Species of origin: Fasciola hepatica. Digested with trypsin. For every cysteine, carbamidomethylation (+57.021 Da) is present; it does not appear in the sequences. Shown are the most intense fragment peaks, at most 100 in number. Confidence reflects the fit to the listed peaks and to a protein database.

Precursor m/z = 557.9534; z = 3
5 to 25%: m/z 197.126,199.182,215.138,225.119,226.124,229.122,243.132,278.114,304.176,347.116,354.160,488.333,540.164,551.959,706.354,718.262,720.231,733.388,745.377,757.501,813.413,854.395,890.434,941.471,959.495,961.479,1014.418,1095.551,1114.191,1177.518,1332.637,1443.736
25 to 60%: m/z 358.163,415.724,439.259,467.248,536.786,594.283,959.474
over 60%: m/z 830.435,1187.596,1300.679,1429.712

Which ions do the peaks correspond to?
733.388 y6+, 830.435 y7+, 415.724 y7++, 959.474 y8+, 536.786 y9++, 1187.596 y10+, 1300.679 y11+, 1429.712 y12+, 243.132 b2+, 813.413 y7-NH3+, 941.471 y8-H2O+, 706.354 y12-H2O++, 225.119 b2-H2O+, 354.160 b3-H2O+, 467.248 b4-H2O+, 215.138 a2+, 551.959 prec-H2O+++, 358.163 int. EID

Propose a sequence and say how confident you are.
EIEIDIEPSDKVER (prob. 99%)

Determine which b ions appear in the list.
b2.

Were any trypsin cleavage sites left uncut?
missed=1; after K11.

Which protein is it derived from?
Ubiquitin-like protein NEDD8 (D915_005796, A0A2H1C978), residues 12 to 25.